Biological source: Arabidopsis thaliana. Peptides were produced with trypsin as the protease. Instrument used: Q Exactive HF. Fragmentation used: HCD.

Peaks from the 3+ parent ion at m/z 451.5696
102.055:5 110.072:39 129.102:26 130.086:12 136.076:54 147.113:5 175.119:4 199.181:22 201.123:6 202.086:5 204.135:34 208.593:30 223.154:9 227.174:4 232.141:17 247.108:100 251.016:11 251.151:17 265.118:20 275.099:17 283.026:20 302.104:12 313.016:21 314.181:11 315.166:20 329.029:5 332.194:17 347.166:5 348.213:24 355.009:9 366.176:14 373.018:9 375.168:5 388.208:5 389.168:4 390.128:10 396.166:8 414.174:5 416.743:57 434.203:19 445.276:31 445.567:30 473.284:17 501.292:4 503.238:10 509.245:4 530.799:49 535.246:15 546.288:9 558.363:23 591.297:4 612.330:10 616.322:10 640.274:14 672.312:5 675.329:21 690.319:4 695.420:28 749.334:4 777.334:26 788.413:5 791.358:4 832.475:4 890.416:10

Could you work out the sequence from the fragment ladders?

Given a precursor m/z of 451.5696 and a charge of 3+, the neutral mass equals 1351.687 Da.

y series (read from the C-terminus; start 19.018, water plus a proton):
y1 147.113: +128.095 = K
y2 204.135: +57.022 = G
y3 332.194: +128.059 = Q
y4 445.276: +113.082 = L/I
y5 558.363: +113.087 = L/I
y6 695.420: +137.057 = H
y7 832.475: +137.055 = H
Intact peptide (MH+) less the final y ion: 520.22 = a gap, not read here

Sequence with mass gaps: [520.22]HHLLQGK. Read L as L or I.

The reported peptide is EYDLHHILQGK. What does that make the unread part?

EYDL accounts for the 520.22 gap (calc. 520.217).
Its calculated mass is 1351.688 Da, and the precursor gives 1351.687.

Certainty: very strong, 99%
Annotated peaks: y1 (147.113) | y2 (204.135) | y3 (332.194) | y4 (445.276) | y5 (558.363) | y6 (695.420) | y6(2+) (348.213) | y7 (832.475) | y7(2+) (416.743) | y8(2+) (473.284) | y9(2+) (530.799) | y10(2+) (612.330) | y1-18 (129.102) | y1-17 (130.086) | y3-18 (314.181) | y3-17 (315.166) | b2-18 (275.099) | b3-18 (390.128) | b5-18 (640.274) | b6-18 (777.334) | b6-18(2+) (389.168) | b7-18 (890.416) | a1 (102.055) | a2 (265.118) | parent-18(3+) (445.567) | internal-IL-28 (199.181) | internal-LH-28 (223.154) | internal-IL (227.174) | internal-LH (251.151) | internal-DLH (366.176) | internal-LHH (388.208) | internal-LHHI (501.292) | internal-DLHH (503.238) | H immonium (110.072) | Y immonium (136.076)